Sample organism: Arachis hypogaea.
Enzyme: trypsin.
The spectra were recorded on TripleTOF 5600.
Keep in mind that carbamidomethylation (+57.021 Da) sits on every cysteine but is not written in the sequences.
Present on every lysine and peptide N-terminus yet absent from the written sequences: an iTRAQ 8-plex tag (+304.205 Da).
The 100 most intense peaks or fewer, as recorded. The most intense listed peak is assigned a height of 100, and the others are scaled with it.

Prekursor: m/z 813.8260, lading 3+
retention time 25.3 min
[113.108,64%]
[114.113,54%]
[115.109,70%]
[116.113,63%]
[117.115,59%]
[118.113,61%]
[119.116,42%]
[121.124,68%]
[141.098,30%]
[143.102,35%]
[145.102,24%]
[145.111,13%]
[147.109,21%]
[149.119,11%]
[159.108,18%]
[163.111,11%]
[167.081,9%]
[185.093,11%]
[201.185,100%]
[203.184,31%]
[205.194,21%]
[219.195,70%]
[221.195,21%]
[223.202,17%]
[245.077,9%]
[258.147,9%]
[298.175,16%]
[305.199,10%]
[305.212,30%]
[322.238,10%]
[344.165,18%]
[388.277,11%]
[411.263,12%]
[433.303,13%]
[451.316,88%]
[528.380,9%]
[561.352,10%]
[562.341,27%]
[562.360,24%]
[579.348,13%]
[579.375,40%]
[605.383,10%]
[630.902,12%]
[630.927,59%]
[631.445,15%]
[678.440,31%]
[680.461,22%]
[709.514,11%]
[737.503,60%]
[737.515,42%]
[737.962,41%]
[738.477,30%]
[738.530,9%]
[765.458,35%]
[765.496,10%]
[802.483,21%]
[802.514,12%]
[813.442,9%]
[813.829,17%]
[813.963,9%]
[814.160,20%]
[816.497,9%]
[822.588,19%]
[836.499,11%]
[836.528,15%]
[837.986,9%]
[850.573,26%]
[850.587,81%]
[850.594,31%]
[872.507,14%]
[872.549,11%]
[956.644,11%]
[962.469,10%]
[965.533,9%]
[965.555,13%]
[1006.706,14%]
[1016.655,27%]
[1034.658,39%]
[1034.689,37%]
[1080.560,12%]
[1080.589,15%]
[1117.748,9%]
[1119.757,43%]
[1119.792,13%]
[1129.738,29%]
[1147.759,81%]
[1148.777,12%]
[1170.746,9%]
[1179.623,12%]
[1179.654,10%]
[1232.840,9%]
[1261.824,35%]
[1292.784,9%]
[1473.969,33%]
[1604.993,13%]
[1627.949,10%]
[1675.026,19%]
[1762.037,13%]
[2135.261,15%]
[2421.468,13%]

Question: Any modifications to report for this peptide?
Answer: None to report.

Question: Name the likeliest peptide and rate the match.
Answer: KLPSILVDEASVQK
Probability correct: 99%

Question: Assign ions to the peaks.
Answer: 113.108 reporter, 114.113 reporter, 115.109 reporter, 116.113 reporter, 117.115 reporter, 118.113 reporter, 119.116 reporter, 298.175 LPS internal, 305.212 cleaved tag, 433.303 y1-H2O, 451.316 y1, 562.341 y2-NH3, 579.375 y2, 630.927 b6++, 678.440 y3, 680.461 b7++, 709.514 a1, 737.515 b1, 737.962 b8++, 802.483 b9++, 813.829 prec+++, 814.160 prec+++ M+1, 822.588 a2, 836.528 y5, 850.594 b2, 872.507 b11-H2O++, 965.555 y6, 1016.655 b4-H2O, 1034.689 b4, 1080.589 y7, 1129.738 b5-H2O, 1147.759 b5, 1179.654 y8, 1675.026 b10, 1762.037 b11

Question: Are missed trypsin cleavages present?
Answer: 1, on the C-terminal side of K1.

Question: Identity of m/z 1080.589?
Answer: m/z 1080.589 is assigned as y7, that is, the last 7 residues (DEASVQK), charge 1+.

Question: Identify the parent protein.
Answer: Proteasome alpha-type subunits domain-containing protein (Ahy_A07g036828, A0A445CH21), residues 131 to 144; it is shared, with other genes numbering 2.

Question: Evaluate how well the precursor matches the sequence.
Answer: Theory gives m/z 813.8365; the error is then -12.9 ppm.